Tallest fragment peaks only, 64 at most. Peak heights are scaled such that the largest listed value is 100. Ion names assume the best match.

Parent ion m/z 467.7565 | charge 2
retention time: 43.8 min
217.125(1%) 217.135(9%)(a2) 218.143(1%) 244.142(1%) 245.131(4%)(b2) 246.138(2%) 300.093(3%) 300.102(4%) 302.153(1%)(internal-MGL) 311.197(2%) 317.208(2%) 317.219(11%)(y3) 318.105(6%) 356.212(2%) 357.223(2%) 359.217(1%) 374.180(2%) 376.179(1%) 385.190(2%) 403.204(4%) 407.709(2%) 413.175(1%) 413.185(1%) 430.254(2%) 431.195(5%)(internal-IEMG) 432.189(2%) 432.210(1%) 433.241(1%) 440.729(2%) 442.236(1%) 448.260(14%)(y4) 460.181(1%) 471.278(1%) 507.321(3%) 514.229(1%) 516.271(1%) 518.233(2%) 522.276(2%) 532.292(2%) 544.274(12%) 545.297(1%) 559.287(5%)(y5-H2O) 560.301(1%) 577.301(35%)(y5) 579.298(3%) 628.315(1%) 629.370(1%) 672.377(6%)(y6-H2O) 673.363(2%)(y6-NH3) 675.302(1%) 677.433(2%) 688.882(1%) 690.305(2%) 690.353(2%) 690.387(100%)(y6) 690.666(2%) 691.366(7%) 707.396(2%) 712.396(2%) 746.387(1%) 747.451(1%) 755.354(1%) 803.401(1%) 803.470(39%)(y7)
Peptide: MIIEMGLK [secure]
Elemental formula: C41H75N9O11S2; Precursor mass error: -4.6 ppm; Explained intensity: 68%; Cleavages seen: 5 of 7; Protein match: Crotonobetainyl-CoA reductase (NEF87_001191, A0ABY6HN16); Location: 427-434; Order taken from the database: G6-K8

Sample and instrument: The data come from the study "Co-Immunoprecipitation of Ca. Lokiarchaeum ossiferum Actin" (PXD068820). The sample under study is from Candidatus Lokiarchaeum ossiferum. The sample: material: formaldehyde-crosslinked cell lysate; treatment: IgG beads (control); extract: immunoprecipitation, on-bead digest. Protease for the digest: trypsin. Acquisition instrument: timsTOF HT.